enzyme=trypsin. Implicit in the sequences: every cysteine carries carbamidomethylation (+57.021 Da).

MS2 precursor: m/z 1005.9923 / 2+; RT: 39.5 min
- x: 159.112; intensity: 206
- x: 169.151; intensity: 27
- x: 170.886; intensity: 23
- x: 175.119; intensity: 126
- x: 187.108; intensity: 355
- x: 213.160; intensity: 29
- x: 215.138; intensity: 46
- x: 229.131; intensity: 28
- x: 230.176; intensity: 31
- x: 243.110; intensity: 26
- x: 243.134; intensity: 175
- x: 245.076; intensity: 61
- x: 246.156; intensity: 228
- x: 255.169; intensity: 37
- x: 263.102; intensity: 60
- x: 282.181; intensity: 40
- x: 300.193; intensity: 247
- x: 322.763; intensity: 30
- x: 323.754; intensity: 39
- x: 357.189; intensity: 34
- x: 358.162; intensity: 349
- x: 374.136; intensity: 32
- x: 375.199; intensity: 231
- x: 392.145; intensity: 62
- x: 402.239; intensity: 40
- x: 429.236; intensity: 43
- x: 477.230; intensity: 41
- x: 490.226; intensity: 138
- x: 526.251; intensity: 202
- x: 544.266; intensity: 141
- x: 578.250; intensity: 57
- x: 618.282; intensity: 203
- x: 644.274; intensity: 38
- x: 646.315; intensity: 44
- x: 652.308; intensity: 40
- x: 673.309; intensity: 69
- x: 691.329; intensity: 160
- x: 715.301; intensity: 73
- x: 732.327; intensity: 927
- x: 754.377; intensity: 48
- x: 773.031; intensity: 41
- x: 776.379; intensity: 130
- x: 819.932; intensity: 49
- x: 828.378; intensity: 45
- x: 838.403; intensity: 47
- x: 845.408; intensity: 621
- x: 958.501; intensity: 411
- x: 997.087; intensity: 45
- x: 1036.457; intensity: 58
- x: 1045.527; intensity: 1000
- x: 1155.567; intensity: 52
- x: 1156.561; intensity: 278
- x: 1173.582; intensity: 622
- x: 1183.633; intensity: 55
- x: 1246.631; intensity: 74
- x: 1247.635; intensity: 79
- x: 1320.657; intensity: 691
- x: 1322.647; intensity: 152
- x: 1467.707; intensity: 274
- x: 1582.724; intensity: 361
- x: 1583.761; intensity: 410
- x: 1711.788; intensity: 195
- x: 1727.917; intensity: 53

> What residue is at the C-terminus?
R, that is, arginine.

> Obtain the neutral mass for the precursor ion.
It comes to 2009.970 Da, via (m/z − 1.00728) × 2.

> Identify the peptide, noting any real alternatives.
SVLEDFFQSLINQDEAR, probability 99%

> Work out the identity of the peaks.
| m/z | ion |
|---|---|
| 159.112 | a2 |
| 175.119 | y1 |
| 187.108 | b2 |
| 213.160 | internal VL |
| 215.138 | internal LE-CO |
| 229.131 | y2-NH3 |
| 243.110 | internal NQ |
| 243.134 | internal LE |
| 245.076 | internal ED |
| 246.156 | y2 |
| 263.102 | internal DF |
| 282.181 | b3-H2O |
| 300.193 | b3 |
| 357.189 | y3-H2O |
| 358.162 | internal LED |
| 374.136 | internal EDF-H2O |
| 375.199 | y3 |
| 392.145 | internal EDF |
| 429.236 | b4 |
| 490.226 | y4 |
| 526.251 | b5-H2O |
| 544.266 | b5 |
| 618.282 | y5 |
| 652.308 | y11-NH3 2+ |
| 673.309 | b6-H2O |
| 691.329 | b6 |
| 715.301 | y6-NH3 |
| 732.327 | y6 |
| 828.378 | y7-NH3 |
| 838.403 | b7 |
| 845.408 | y7 |
| 958.501 | y8 |
| 1036.457 | b9-NH3 |
| 1045.527 | y9 |
| 1155.567 | y10-H2O |
| 1156.561 | y10-NH3 |
| 1173.582 | y10 |
| 1320.657 | y11 |
| 1467.707 | y12 |
| 1582.724 | y13 |
| 1711.788 | y14 |

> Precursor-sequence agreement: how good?
The m/z calculates to 1005.9920, so the error is +0.3 ppm.

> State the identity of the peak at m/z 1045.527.
Ion y9 is the peak at m/z 1045.527: the last 9 residues (SLINQDEAR), charge 1+.